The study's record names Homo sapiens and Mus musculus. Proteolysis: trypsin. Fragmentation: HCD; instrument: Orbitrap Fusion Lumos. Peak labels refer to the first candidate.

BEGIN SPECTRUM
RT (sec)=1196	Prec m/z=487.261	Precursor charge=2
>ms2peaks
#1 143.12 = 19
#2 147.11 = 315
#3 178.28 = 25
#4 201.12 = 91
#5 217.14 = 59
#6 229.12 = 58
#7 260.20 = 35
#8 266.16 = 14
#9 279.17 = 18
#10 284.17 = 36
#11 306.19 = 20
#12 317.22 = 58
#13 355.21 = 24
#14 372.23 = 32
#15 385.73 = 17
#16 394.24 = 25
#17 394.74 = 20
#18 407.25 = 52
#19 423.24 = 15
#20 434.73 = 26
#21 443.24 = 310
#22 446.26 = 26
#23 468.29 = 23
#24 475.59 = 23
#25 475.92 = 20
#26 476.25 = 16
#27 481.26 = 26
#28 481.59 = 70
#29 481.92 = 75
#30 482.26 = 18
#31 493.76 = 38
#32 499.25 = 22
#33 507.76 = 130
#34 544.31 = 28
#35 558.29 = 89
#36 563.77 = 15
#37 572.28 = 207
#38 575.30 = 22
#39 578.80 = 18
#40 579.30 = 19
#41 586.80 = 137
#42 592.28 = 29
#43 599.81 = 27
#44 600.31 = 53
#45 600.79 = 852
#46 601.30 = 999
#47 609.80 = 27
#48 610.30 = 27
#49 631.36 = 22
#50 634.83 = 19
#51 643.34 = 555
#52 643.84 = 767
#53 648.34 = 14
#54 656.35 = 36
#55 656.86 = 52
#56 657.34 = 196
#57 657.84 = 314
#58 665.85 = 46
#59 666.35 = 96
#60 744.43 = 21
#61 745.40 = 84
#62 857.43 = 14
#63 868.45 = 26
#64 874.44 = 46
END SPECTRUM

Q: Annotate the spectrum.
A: 147.11: y1 | 284.17: y2 | 355.21: y3 | 468.29: y4 | 631.36: y5 | 745.40: y6 | 874.44: y7 | 229.12: b2 | 266.16: y2-H2O | 601.30: b5-H2O | 201.12: a2

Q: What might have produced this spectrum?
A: VENYLAHK, 0.99

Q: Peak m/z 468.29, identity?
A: m/z 468.29: y4, the last 4 residues (LAHK), charge 1+.

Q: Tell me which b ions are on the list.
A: b2.

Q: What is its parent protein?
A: Zinc finger protein ZFPM2 (ZFPM2, Q8WW38, Homo sapiens), residues 866 to 873 (not unique: other genes encoding it, 1).